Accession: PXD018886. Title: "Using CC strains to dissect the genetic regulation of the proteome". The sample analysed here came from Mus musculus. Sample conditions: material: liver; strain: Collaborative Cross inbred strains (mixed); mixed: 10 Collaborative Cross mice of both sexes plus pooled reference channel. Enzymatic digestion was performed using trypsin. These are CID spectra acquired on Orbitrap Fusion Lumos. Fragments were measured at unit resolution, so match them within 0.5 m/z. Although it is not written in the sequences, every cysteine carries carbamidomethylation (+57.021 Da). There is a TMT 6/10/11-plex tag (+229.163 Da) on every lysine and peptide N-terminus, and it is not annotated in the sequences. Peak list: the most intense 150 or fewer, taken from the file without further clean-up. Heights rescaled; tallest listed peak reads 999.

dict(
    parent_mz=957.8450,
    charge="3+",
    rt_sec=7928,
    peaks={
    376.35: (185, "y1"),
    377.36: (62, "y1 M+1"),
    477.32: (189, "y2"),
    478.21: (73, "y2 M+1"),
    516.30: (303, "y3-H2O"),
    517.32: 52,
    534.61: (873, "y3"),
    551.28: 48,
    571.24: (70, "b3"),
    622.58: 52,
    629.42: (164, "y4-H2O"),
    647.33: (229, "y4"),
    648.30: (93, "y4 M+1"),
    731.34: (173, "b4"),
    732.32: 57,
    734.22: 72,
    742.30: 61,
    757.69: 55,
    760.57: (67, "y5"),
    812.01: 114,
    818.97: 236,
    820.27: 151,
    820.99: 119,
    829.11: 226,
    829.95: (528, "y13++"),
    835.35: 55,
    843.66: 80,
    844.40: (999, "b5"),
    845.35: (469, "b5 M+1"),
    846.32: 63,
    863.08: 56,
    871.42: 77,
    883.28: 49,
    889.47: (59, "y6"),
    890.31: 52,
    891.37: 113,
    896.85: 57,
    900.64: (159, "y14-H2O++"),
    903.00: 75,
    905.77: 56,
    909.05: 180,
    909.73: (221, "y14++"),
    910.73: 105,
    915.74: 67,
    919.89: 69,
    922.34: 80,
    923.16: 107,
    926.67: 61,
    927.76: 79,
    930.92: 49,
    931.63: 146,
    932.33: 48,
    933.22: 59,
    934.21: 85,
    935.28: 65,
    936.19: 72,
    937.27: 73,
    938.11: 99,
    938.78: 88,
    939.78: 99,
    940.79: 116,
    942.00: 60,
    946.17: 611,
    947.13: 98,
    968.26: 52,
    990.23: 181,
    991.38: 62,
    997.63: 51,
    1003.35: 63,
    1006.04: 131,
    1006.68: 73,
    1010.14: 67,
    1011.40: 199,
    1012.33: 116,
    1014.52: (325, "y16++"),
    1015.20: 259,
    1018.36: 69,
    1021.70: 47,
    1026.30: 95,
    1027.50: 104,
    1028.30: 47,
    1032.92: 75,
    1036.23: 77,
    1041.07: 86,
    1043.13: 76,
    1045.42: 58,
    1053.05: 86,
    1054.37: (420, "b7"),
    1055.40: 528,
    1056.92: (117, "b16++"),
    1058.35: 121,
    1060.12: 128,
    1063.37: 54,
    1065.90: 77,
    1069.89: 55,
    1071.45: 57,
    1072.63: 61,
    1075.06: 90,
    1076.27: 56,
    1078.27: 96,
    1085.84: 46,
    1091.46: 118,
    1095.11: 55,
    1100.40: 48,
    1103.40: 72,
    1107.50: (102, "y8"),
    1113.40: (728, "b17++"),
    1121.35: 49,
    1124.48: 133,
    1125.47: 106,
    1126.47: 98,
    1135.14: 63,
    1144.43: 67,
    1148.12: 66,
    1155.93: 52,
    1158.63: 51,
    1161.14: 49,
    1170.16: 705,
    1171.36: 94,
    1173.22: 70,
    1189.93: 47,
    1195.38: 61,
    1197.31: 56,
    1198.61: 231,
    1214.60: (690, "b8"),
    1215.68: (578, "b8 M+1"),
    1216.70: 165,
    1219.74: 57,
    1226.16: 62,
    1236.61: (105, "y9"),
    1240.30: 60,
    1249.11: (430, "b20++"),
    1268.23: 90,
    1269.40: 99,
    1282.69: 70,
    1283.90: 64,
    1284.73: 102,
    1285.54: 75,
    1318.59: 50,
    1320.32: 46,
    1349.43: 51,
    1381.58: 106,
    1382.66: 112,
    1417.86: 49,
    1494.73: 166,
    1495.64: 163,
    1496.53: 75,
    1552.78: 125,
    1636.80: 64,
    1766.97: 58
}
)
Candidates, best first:
1) NNLCLPICPPNIESMEILGTK: confident, 99%
Mass error: +0.8 ppm
Explained intensity: 41%
Bonds covered: 13 of 20
Species: Mus musculus
Order not fixed by the main ion series: N1-L3, P6-I7, P9-I12, S14-M15